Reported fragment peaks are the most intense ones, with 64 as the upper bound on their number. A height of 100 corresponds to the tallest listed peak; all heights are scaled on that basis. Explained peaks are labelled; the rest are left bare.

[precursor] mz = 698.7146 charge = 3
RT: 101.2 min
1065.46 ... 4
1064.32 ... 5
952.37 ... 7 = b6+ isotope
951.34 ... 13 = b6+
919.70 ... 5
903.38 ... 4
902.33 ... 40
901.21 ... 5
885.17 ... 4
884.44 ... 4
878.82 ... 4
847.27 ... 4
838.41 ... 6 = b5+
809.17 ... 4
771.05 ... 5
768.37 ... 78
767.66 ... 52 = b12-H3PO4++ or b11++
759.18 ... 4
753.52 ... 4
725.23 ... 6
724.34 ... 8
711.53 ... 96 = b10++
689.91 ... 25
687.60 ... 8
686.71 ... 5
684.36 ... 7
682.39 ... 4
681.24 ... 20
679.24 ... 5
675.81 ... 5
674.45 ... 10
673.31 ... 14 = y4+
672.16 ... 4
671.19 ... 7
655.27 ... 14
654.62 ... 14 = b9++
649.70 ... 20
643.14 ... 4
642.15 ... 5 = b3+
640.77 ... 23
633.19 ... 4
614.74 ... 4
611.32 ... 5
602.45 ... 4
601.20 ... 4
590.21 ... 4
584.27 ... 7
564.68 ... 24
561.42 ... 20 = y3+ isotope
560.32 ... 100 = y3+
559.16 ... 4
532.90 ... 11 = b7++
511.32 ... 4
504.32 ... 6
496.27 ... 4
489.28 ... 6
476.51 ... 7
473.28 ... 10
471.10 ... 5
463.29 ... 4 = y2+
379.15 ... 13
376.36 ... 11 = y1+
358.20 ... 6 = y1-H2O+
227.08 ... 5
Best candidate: (+229.16)-C(+57.02)AT(+79.97)PVIIDEILPSK(+229.16)
ID confidence: 99%
Monoisotopic mass: 2093.1249 Da
Precursor mass error: -1.4 ppm
Share of listed intensity explained: 44%
Bond coverage: 9 of 13
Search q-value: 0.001
Source protein: Targeting protein for Xklp2 (TPX2, Q9ULW0)
Position in protein: 145-158
Taxon: Homo sapiens
Observed mass: 2093.122 Da
Order not fixed by the main ion series: C1-T3, P4-V5, D8-E9

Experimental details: The material is from Homo sapiens. Recorded for this sample: strain: HEK293T; material: cells; extract: phosphopeptide enrichment (Fe-NTA); fraction: 6. Protease used: trypsin. MS/MS on Orbitrap Fusion Lumos, fragmentation by CID. The fragment scans are low resolution (about ±0.5 m/z).